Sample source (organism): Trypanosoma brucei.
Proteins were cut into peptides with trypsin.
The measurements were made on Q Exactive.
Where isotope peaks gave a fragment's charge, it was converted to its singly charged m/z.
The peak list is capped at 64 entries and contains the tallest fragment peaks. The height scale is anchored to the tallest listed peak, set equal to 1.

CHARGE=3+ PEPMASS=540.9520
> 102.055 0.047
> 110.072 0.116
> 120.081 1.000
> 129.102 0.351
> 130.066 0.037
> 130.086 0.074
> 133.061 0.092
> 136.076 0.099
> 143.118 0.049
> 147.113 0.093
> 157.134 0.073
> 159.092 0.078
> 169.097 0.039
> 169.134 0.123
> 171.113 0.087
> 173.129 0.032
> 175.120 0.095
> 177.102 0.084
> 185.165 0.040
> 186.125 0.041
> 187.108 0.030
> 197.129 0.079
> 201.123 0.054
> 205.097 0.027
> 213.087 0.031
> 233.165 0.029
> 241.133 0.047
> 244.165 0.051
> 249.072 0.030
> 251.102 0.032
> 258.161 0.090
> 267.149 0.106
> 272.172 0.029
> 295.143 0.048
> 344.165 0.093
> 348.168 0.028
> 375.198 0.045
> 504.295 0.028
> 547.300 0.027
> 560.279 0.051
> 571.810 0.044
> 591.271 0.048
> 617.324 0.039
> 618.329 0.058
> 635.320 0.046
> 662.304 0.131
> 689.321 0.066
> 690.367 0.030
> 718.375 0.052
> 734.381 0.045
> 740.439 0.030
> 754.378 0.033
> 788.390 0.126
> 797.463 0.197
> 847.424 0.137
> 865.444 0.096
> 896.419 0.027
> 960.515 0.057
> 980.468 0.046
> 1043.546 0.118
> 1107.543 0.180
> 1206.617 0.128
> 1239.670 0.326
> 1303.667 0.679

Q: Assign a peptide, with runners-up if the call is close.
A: LGFPVM[Oxidation]IK[Carbamidomethyl]ASEGGGGK (prob. 0.90)

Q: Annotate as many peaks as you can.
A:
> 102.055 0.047 E immonium
> 110.072 0.116 ?
> 120.081 1.000 F immonium
> 129.102 0.351 y1-H2O
> 130.066 0.037 ?
> 130.086 0.074 y1-NH3
> 133.061 0.092 ?
> 136.076 0.099 ?
> 143.118 0.049 a2
> 147.113 0.093 y1
> 157.134 0.073 ?
> 159.092 0.078 ?
> 169.097 0.039 ?
> 169.134 0.123 int(PV-CO)
> 171.113 0.087 b2
> 173.129 0.032 ?
> 175.120 0.095 ?
> 177.102 0.084 int(GF-CO)
> 185.165 0.040 ?
> 186.125 0.041 y2-H2O
> 187.108 0.030 y2-NH3
> 197.129 0.079 int(PV)
> 201.123 0.054 ?
> 205.097 0.027 int(GF)
> 213.087 0.031 ?
> 233.165 0.029 ?
> 241.133 0.047 ?
> 244.165 0.051 ?
> 249.072 0.030 ?
> 251.102 0.032 ?
> 258.161 0.090 ?
> 267.149 0.106 ?
> 272.172 0.029 ?
> 295.143 0.048 ?
> 344.165 0.093 int(PVM[Oxidation])
> 348.168 0.028 ?
> 375.198 0.045 y5
> 504.295 0.028 ?
> 547.300 0.027 ?
> 560.279 0.051 ?
> 571.810 0.044 ?
> 591.271 0.048 y7
> 617.324 0.039 ?
> 618.329 0.058 ?
> 635.320 0.046 ?
> 662.304 0.131 y8
> 689.321 0.066 ?
> 690.367 0.030 ?
> 718.375 0.052 ?
> 734.381 0.045 ?
> 740.439 0.030 ?
> 754.378 0.033 y15++
> 788.390 0.126 ?
> 797.463 0.197 ?
> 847.424 0.137 y9
> 865.444 0.096 ?
> 896.419 0.027 ?
> 960.515 0.057 y10
> 980.468 0.046 ?
> 1043.546 0.118 y11-CH4SO
> 1107.543 0.180 y11
> 1206.617 0.128 y12
> 1239.670 0.326 y13-CH4SO
> 1303.667 0.679 b12

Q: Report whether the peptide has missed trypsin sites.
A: No site was missed.

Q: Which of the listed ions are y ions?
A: y1, y5, y7, y8, y9, y10, y11, y12 and y15.

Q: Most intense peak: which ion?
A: It is F immonium at m/z 120.081: the immonium ion of phenylalanine.